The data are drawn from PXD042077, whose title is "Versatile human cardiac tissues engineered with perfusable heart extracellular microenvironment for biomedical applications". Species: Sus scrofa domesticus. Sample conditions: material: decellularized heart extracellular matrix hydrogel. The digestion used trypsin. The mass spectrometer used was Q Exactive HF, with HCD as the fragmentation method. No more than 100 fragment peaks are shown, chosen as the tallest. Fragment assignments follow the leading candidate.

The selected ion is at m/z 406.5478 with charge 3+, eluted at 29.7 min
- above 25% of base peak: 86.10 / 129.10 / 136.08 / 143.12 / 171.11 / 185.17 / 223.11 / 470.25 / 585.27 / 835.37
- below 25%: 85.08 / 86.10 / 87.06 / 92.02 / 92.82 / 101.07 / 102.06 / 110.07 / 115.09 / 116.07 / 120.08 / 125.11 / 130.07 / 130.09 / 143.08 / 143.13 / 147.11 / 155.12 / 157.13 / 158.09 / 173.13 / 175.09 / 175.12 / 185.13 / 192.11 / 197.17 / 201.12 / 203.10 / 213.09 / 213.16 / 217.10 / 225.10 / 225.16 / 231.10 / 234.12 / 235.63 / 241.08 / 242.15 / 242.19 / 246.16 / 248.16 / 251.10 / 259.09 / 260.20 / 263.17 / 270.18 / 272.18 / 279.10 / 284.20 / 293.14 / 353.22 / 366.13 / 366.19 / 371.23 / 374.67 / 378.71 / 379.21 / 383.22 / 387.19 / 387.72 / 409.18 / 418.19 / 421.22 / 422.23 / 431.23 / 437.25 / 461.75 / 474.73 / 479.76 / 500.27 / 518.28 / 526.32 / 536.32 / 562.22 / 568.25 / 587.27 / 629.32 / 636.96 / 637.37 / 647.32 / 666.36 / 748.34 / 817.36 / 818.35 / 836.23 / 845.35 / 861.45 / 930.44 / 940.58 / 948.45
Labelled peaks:
ion	m/z
y1 +R	175.12
y2 +A	246.16
y3 +H	383.22
y3²⁺	192.11
y4 +S	470.25
y4²⁺	235.63
y5 +D	585.27
y5²⁺	293.14
y6 +Y	748.34
y6²⁺	374.67
y7 +S	835.37
y7²⁺	418.19
y8 +L	948.45
y8²⁺	474.73
b2 +VA	171.11
b3 +V	270.18
y1-NH3	158.09
y3-NH3	366.19
y5-NH3	568.25
y7-H2O	817.36
y7-NH3	818.35
y7-H2O²⁺	409.18
y8-H2O	930.44
a2	143.12
a3	242.19
internal LS-CO	173.13
internal VL-CO	185.17
internal LS	201.12
internal VL	213.16
internal SY-CO	223.11
internal SH	225.10
internal SY	251.10
internal YD	279.10
internal AVL	284.20
Imm-L/I	86.10
Imm-H	110.07
Imm-Y	136.08
Possible sequences:
1. VAVLSYDSHAR, 0.99
Formula: C53H84N16O17; Monoisotopic mass: 1216.6200 Da; Mass error: +1.3 ppm; Explained intensity: 75%; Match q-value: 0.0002; Residues whose order the peaks leave open: V1-A2